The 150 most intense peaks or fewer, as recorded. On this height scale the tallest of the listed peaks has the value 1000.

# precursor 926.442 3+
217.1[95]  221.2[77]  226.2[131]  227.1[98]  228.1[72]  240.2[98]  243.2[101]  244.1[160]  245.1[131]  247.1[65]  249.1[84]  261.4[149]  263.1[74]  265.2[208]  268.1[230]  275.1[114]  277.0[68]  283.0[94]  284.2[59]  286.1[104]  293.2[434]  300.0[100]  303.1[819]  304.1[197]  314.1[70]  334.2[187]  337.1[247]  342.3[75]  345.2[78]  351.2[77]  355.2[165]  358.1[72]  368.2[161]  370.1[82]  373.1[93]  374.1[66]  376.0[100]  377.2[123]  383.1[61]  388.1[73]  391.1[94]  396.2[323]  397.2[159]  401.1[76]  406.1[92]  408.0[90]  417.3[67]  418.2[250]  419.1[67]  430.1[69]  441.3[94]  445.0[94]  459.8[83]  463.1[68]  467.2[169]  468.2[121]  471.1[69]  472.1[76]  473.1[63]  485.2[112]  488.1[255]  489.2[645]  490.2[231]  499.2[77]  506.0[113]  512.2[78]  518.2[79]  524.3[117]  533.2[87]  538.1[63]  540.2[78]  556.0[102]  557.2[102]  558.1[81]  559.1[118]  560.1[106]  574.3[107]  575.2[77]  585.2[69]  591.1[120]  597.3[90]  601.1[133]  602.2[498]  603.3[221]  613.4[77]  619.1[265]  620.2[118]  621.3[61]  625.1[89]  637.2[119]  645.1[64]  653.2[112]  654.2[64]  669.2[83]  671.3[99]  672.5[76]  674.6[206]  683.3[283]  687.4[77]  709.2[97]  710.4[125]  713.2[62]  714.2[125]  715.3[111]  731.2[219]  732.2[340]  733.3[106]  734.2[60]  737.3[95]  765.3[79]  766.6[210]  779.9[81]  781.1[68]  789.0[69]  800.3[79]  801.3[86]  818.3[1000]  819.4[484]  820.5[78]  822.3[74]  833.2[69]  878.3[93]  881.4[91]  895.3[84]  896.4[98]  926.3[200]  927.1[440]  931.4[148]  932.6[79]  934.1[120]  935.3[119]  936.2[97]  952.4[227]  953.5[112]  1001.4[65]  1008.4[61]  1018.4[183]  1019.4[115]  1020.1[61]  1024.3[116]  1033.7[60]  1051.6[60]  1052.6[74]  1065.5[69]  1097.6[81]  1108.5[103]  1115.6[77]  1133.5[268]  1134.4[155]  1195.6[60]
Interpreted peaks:
m/z 244.1: b2
m/z 286.1: y2-NH3
m/z 303.1: y2
m/z 373.1: b3-H2O
m/z 391.1: b3
m/z 401.1: y3-NH3
m/z 418.2: y3
m/z 419.1: y3 isotope
m/z 471.1: y4-H2O
m/z 472.1: y4-NH3
m/z 488.1: b4-H2O
m/z 489.2: y4
m/z 490.2: y4 isotope
m/z 506.0: b4
m/z 585.2: y5-NH3
m/z 602.2: y5
m/z 603.3: y5 isotope
m/z 731.2: y6
m/z 732.2: b6
m/z 733.3: b6 isotope
m/z 800.3: y7-H2O
m/z 801.3: y7-NH3
m/z 818.3: y7
m/z 819.4: y7 isotope
m/z 878.3: b7-NH3
m/z 895.3: b7
m/z 931.4: y8
m/z 932.6: y8 isotope
m/z 952.4: b8
m/z 953.5: b8 isotope
m/z 1001.4: y9-NH3
m/z 1018.4: y9
m/z 1019.4: y9 isotope
m/z 1051.6: b9
m/z 1108.5: b10
m/z 1133.5: y10
m/z 1134.4: y10 isotope
Interpretation: ENFDLIYGVGYLMEDSISEIADQR, probability 99%
Modifications: none | Molecular formula: C122H185N29O43S | Calculated monoisotopic mass: 2776.2902 Da | Explained intensity: 38% | Bond coverage: 17 of 23 | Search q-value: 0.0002 | Species: Bacillus subtilis | Stretches of unproven order: E1-N2, Y11-E14, Q23-R24

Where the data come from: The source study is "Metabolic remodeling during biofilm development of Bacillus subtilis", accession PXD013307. The sample was prepared from Bacillus subtilis subsp. subtilis NCIB 3610 = ATCC 6051 = DSM 10. Recorded for this sample: strain: NCIB 3610; material: pellicle biofilm cells; time: 28 h. The peptides result from digestion with trypsin. Fragmentation | HCD. Expect fragment mass errors of up to 0.5 m/z.